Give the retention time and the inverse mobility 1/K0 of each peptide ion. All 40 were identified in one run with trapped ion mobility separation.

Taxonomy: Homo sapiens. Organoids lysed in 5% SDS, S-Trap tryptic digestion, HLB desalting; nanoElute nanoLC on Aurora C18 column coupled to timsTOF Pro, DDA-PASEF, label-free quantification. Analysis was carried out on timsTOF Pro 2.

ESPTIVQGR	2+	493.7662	14.1	0.794
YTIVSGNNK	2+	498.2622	12.4	0.795
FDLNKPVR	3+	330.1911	21.5	0.680
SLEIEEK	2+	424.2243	15.8	0.766
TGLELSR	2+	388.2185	18.8	0.725
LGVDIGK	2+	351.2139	14.2	0.686
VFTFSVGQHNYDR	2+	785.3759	39.8	1.041
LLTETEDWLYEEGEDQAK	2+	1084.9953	62.8	1.160
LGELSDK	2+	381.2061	11.2	0.704
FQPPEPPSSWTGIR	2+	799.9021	56.5	0.984
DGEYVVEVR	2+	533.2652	33.3	0.829
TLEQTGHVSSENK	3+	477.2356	6.4	0.767
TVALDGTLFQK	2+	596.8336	50.6	0.866
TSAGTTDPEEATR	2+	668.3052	9.9	0.907
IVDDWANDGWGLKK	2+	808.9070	49.9	1.003
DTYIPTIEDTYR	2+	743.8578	54.6	0.972
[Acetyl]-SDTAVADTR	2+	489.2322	17.5	0.814
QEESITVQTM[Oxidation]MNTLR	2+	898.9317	43.3	1.040
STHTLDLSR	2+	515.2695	12.1	0.834
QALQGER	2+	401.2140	3.7	0.724
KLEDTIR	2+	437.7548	9.4	0.790
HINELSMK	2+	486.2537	13.0	0.822
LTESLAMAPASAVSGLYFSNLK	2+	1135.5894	80.0	1.235
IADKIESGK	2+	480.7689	6.0	0.801
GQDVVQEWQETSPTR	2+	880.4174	41.5	1.017
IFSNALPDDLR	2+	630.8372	51.8	0.903
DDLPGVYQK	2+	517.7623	29.2	0.798
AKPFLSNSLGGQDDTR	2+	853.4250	29.6	1.016
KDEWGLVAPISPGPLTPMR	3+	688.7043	69.8	0.874
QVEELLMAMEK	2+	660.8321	58.8	0.921
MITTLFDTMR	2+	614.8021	61.1	0.859
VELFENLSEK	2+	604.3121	48.3	0.879
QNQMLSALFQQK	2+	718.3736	57.1	0.971
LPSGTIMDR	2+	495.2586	28.1	0.805
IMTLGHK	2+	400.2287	8.8	0.736
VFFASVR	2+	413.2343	36.2	0.769
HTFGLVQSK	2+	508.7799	16.7	0.825
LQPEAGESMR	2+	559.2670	15.4	0.837
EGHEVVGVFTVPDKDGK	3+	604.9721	36.8	0.899
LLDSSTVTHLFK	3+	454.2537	54.4	0.761